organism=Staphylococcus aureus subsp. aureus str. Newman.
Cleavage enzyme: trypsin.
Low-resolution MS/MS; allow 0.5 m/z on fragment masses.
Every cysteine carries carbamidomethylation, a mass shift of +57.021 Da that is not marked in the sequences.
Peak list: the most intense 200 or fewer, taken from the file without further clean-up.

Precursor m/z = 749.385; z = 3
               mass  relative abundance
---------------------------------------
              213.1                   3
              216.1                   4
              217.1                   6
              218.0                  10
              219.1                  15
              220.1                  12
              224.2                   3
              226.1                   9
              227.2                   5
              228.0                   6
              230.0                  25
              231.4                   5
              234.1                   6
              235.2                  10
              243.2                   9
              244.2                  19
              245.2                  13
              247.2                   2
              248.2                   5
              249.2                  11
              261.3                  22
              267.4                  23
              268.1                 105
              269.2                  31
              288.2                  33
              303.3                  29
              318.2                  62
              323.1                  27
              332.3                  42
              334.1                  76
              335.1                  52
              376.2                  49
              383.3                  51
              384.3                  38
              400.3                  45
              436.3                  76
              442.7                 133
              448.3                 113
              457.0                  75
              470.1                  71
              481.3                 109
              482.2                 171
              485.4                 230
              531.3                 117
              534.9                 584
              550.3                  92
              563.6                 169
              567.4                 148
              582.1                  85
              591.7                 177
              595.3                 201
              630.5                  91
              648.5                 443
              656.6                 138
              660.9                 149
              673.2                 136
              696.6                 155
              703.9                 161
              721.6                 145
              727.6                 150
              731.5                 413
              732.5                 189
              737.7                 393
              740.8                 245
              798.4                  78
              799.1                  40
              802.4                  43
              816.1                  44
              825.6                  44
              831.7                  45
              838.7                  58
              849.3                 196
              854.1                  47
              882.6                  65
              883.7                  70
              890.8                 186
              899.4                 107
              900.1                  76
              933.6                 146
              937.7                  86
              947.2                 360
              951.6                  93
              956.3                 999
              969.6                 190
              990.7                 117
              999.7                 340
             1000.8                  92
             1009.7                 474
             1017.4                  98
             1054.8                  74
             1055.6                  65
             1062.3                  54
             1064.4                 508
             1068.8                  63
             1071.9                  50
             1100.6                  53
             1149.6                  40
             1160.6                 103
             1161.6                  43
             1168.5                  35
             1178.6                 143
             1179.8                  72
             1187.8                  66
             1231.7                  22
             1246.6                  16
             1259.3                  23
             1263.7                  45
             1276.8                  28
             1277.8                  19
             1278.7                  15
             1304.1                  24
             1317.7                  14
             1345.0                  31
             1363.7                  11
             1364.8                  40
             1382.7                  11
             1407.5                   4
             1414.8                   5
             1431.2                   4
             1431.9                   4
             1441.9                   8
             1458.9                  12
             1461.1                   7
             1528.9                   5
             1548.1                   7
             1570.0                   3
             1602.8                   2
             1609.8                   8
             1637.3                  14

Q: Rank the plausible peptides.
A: IHHVTNPLGVGGINDATTISET
Certainty: confident, 99%

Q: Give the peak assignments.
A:
ion	m/z
y3-H2O	318.2
b7²⁺	400.3
b8²⁺	457.0
b9²⁺	485.4
b10²⁺	534.9
y5	550.3
b11²⁺	563.6
b12²⁺	591.7
b13²⁺	648.5
b14-H2O²⁺	696.6
b16²⁺	798.4
b17²⁺	849.3
b18-H2O²⁺	890.8
b18²⁺	899.4
b19-H2O²⁺	947.2
y9 or b9-H2O	951.6
b19²⁺	956.3
b9	969.6
b20-H2O²⁺	990.7
b20²⁺	999.7
y10 or b21²⁺	1064.4
b10	1068.8
y12	1178.6

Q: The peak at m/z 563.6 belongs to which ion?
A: The ion at m/z 563.6 is b11²⁺, corresponding to the first 11 residues (IHHVTNPLGVG), charge 2+.

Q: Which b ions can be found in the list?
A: b7, b8, b9, b10, b11, b12, b13, b16, b17, b18, b19 and b20.

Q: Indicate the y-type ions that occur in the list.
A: y5 and y12.